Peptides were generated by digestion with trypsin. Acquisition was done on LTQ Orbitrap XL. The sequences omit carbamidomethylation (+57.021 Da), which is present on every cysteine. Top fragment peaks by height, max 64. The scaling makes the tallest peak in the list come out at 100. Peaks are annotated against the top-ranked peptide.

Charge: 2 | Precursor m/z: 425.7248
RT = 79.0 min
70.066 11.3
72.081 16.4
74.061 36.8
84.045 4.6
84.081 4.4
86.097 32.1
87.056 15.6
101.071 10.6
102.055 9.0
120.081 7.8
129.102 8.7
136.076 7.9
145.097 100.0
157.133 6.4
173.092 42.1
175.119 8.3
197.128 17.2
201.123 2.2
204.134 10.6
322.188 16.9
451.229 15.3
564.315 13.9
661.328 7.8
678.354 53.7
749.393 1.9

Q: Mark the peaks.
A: 74.061 a_1 | 84.045 imm(E-H2O) | 86.097 imm(L/I) | 87.056 imm(N) | 102.055 imm(E) | 120.081 imm(F) | 145.097 a_2 | 173.092 b_2 | 175.119 y_1 | 322.188 y_2 | 451.229 y_3 | 564.315 y_4 | 661.328 y_5-NH3 | 678.354 y_5 | 749.393 y_6

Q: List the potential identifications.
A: TANLEFR
Certainty: high

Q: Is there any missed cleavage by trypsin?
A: No.

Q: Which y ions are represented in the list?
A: y1, y2, y3, y4, y5 and y6.

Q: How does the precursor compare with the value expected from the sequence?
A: Calculated m/z 425.7245 implies an error of +0.7 ppm.

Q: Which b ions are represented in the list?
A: b2.